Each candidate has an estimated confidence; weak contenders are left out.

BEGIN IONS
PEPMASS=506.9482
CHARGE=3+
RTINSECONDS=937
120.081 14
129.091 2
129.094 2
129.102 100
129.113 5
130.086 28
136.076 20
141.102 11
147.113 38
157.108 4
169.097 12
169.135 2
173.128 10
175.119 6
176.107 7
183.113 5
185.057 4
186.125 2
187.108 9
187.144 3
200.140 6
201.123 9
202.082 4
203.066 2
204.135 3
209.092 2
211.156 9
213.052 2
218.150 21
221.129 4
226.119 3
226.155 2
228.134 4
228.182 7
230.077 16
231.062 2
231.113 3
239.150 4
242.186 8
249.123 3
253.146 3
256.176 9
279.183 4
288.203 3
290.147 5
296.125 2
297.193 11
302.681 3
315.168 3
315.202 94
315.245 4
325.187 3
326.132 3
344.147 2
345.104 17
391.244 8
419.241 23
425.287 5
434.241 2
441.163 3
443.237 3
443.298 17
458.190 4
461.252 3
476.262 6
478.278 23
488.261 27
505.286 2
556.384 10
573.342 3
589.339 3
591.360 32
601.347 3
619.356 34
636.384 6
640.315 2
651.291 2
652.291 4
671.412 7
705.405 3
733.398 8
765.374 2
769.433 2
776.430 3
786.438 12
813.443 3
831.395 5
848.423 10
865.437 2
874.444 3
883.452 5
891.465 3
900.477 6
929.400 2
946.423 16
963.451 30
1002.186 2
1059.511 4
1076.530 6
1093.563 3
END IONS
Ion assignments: 147.113 [y1 +K]; 218.150 [y2 +A]; 315.202 [y3 +P]; 443.298 [y4 +K]; 556.384 [y5 +L]; 671.412 [y6 +D]; 786.438 [y7 +D]; 900.477 [y8 +N]; 256.176 [b2 +RV]; 419.241 [b3 +Y]; 619.356 [b5 +SL]; 733.398 [b6 +N]; 848.423 [b7 +D]; 963.451 [b8 +D]; 1076.530 [b9 +L]; 129.102 [y1-H2O]; 130.086 [y1-NH3]; 200.140 [y2-H2O]; 201.123 [y2-NH3]; 297.193 [y3-H2O]; 425.287 [y4-H2O]; 883.452 [y8-NH3]; 239.150 [b2-NH3]; 120.081 [b2-NH3^2+]; 488.261 [b4-H2O]; 601.347 [b5-H2O]; 831.395 [b7-NH3]; 946.423 [b8-NH3]; 1059.511 [b9-NH3]; 129.113 [a1]; 228.182 [a2]; 391.244 [a3]; 591.360 [a5]; 705.405 [a6]; 141.102 [int. PA-CO]; 169.097 [int. PA]; 202.082 [int. ND-CO]; 203.066 [int. DD-CO]; 226.155 [int. KP]; 228.134 [int. LN]; 230.077 [int. ND]; 231.062 [int. DD]; 242.186 [int. LK]; 315.168 [int. SLN]; 344.147 [int. DDL]; 345.104 [int. NDD]; 458.190 [int. LNDD]; 136.076 [imm Y]
Call: RVYSLNDDLKPAK [99%]
Chemical formula: C67H111N19O21
Precursor mass error: +1.7 ppm
Intensity explained: 78%
Organism: Homo sapiens
Residues whose order the peaks leave open: R1-V2, S4-L5

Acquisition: The origin of the sample is Homo sapiens. Proteins were subjected to digestion with trypsin. Instrument: Q Exactive HF, HCD.